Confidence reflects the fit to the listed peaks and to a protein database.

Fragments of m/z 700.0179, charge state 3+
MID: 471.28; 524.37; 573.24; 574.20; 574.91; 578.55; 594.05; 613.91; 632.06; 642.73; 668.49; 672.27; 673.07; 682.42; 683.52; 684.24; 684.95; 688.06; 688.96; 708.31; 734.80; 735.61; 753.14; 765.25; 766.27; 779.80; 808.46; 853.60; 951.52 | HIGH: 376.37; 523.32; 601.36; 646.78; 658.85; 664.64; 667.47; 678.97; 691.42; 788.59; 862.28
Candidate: [TMT6plex]-H[Oxidation]DAATC[Carbamidomethyl]FVDAGNAFK[TMT6plex] - 65%
Measured neutral mass: 2097.032 Da
Matched peaks:
376.37 → y1
523.32 → y2
524.37 → y2 isotope
632.06 → b9++
667.47 → b10++
708.31 → y4
753.14 → b12++
765.25 → y5 or y12++
788.59 → b13++
862.28 → b14++
951.52 → y7

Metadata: Source species: Mus musculus. Sample details: strain: C57BL/6J background; material: hippocampus; time: postnatal day 20; extract: total proteome (phospho-enrichment flow-through), high-pH reversed-phase fraction; tmt mix: 5 control and 5 Ndr1/2 double knockout hippocampi; fraction: high-pH fraction 4. Enzyme used for proteolysis: trypsin. Peptides were fragmented with CID and the spectra were recorded on Orbitrap Eclipse. Fragment tolerance: 0.5 m/z.